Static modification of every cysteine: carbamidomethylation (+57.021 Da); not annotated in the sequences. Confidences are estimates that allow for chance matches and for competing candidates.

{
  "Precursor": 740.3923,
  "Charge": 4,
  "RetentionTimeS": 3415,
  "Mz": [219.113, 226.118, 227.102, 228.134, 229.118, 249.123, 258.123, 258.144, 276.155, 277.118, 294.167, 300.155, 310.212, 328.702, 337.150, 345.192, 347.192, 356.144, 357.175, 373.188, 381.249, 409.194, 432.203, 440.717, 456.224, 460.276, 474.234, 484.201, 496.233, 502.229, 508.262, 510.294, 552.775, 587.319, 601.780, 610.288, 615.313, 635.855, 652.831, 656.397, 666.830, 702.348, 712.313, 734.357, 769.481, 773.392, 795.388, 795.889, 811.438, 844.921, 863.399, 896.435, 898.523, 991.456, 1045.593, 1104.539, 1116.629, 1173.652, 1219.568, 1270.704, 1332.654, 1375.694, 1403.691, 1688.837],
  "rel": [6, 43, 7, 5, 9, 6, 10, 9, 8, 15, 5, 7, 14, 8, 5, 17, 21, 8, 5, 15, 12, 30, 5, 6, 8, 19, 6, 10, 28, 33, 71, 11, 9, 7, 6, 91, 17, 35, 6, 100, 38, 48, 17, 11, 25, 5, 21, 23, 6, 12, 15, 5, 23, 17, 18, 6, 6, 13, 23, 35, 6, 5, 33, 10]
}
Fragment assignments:
ion	m/z
y2 +EK	276.155
y3 +A	347.192
y4 +I	460.276
y6 +PV	656.397
y6^2	328.702
y7 +I	769.481
y8 +E	898.523
y9 +F	1045.593
y10 +A	1116.629
y11 +G	1173.652
y12 +P	1270.704
y12^2	635.855
b2 +RH	294.167
b3 +D	409.194
b4 +V	508.262
b6 +PE	734.357
b7 +E	863.399
b7^2	432.203
b8 +Q	991.456
b8^2	496.233
b9 +I	1104.539
b9^2	552.775
b10 +D	1219.568
b10^2	610.288
b11 +L	1332.654
b11^2	666.830
b12 +A	1403.691
b12^2	702.348
b13^2 +W	795.388
b14 +V	1688.837
b14^2	844.921
y2-H2O	258.144
b10-NH3^2	601.780
a12	1375.694
AF internal	219.113
PGA internal	226.118
PE internal	227.102
ID internal	229.118
FE-CO internal	249.123
AW internal	258.123
FE internal	277.118
DLA internal	300.155
IPV internal	310.212
PEE internal	356.144
QID internal	357.175
PGAF internal	373.188
PVIA internal	381.249
PEEQ internal	484.201
PGAFE internal	502.229
PVIAE internal	510.294
PGAFEI internal	615.313
PEEQID internal	712.313
b13^2+i	795.889
Shortlist: {"RHDVPEEQIDLAWVPGAFEIPVIAEK": 0.99}
PTMs: none; Elemental formula: C136H208N34O40; Explained intensity: 93%; Cleavages seen: 21 of 25; Protein match: 6,7-dimethyl-8-ribityllumazine synthase (ribH, C7GB09); Position in protein: 41-66; Protein's organism: Roseburia intestinalis; Observed mass: 2957.540 Da; Stretches of unproven order: R1-H2, P5-E6, P21-V22, E25-K26

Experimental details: Taxon: Roseburia intestinalis L1-82. Recorded for this sample: strain: L1-82; genome: PRJNA30005; medium: YCFA with 0.5% glucose; time: mid-exponential phase. Proteolytic enzyme: trypsin. Fragmentation: HCD; instrument: Q Exactive.